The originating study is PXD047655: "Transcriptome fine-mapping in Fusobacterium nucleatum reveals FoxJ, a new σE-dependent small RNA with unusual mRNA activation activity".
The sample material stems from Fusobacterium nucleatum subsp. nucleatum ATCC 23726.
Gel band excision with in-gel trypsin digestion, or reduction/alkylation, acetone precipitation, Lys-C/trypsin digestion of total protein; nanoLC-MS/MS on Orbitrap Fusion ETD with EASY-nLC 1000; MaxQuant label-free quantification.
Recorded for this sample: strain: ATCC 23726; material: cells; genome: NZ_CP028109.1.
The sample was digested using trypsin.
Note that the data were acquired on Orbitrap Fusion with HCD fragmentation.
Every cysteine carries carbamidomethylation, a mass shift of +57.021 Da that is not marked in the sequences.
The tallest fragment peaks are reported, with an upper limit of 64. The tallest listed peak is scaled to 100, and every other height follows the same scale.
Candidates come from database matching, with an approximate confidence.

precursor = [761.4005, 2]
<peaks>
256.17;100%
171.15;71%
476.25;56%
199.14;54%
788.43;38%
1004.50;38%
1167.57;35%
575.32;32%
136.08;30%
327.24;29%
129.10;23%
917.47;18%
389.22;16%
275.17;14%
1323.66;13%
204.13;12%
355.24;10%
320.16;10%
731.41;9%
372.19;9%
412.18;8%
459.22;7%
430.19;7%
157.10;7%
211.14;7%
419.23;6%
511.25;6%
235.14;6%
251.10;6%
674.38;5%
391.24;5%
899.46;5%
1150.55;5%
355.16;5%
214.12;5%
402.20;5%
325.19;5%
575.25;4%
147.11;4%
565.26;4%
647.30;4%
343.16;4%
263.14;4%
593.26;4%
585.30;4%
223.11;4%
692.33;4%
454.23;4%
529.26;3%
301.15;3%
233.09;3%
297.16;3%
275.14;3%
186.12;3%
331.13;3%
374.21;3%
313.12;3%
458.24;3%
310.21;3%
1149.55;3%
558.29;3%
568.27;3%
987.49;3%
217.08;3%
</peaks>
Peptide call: VVGVYSEGGVVSNAGK
Match confidence: 0.99
Alternatives: n/a
Error: +2.0 ppm
Cleavages seen: 14 of 15
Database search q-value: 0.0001
Protein match: Autotransporter beta-domain protein (HMPREF0397_1283, D5RDJ8)
Residues: 1321-1336
Taxon: Fusobacterium nucleatum
Residues the ladder does not order: none
Fragment annotation:
147.11	y1
204.13	y2
275.17	y3
389.22	y4
476.25	y5
575.32	y6
674.38	y7
731.41	y8
788.43	y9
917.47	y10
1004.50	y11
1167.57	y12
1323.66	y14
199.14	b2
256.17	b3
355.24	b4
129.10	y1-H2O
186.12	y2-H2O
372.19	y4-NH3
458.24	y5-H2O
459.22	y5-NH3
558.29	y6-NH3
899.46	y10-H2O
987.49	y11-NH3
1149.55	y12-H2O
1150.55	y12-NH3
171.15	a2
327.24	a4
157.10	int. VG
214.12	int. GGV
217.08	int. SE
223.11	int. YS-CO
233.09	int. YS-H2O
235.14	int. VY-CO
251.10	int. YS
263.14	int. VY
301.15	int. VSN
320.16	int. GVY
331.13	int. SEGG
343.16	int. EGGV
419.23	int. VGVY
136.08	immonium Y